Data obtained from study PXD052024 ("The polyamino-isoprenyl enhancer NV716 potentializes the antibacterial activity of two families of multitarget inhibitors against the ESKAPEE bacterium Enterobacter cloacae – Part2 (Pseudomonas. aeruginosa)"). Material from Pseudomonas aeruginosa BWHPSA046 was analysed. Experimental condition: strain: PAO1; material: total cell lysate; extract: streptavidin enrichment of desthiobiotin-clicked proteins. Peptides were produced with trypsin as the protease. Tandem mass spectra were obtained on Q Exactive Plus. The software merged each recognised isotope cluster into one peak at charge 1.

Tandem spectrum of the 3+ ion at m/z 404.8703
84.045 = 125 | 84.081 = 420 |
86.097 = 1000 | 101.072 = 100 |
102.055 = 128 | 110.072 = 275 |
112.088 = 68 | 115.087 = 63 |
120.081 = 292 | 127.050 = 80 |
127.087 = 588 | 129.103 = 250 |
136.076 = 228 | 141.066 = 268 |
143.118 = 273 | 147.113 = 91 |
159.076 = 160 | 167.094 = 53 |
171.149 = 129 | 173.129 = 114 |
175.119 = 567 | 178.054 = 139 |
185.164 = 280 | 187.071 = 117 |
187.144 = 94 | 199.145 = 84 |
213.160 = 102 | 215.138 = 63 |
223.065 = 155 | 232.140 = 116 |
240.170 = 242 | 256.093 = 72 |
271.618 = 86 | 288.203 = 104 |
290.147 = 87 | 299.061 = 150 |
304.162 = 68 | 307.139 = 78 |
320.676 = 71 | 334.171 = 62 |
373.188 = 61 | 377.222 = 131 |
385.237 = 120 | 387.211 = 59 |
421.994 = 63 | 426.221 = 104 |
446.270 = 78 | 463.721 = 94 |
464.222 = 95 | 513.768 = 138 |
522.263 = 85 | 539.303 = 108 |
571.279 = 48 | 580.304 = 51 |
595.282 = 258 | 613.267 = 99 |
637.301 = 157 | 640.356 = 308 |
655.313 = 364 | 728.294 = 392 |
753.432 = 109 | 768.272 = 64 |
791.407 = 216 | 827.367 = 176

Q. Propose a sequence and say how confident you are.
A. ADGSELTLH[+57.0215]GR (90%)

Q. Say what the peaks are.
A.
mz,ion
86.097,imm(L/I)
175.119,y1
640.356,y5
110.072,imm(H)
159.076,a2
513.768,y9²⁺
377.222,y6²⁺
102.055,imm(E)
84.045,imm(E-H2O)
187.071,b2
232.140,y2
753.432,y6
539.303,y4
426.221,y3
320.676,y5²⁺
112.088,imm(R-NH3)
571.279,y10²⁺

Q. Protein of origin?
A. Malate synthase G (glcB, Q9I636), residues 324 to 334.

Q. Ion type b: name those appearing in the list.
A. b2.

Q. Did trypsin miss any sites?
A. Missed sites: 0.